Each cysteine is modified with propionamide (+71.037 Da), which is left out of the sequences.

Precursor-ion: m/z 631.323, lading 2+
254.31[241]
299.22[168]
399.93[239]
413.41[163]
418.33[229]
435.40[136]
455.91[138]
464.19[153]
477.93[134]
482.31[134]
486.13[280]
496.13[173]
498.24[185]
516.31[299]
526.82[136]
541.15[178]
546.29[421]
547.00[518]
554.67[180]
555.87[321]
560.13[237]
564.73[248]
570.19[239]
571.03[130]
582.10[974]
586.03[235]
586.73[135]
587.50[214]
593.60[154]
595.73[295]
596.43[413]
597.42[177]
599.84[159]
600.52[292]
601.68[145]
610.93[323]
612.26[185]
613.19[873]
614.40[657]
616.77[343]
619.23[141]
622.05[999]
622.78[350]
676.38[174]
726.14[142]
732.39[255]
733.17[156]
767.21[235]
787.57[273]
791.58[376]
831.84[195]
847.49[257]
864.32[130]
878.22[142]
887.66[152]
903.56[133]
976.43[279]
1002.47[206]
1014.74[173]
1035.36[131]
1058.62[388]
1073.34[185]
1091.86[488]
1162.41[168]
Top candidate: VADEDMGKVIGK
Confidence in the match: 99%
Mods: none
Intensity explained: 26%
Backbone bonds with an ion: 6 of 11
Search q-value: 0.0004
Measured neutral mass: 1260.631 Da
Residues whose order the peaks leave open: M6-I10, G11-K12
Annotation:
y3-18 299.22
y10(2+) 546.29
y11(2+) 582.10
precursor-18(2+) 622.05
y7 732.39
y8 847.49
y9 976.43
b10 1058.62
y10 1091.86
y11 1162.41

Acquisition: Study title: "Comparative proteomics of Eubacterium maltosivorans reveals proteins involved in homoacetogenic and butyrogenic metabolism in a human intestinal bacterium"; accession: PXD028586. This sample is of Eubacterium maltosivorans origin. Cells harvested at late exponential phase; in-stage-tip preparation with DTT reduction, acrylamide alkylation, on-tip trypsin digestion on C18 membranes; nanoLC-MS/MS on an LTQ-Orbitrap XL. Sample conditions: material: cells; time: late exponential phase. Peptides were generated by digestion with trypsin. Peptide fragmentation: CID. Fragments were measured at unit resolution, so match them within 0.5 m/z.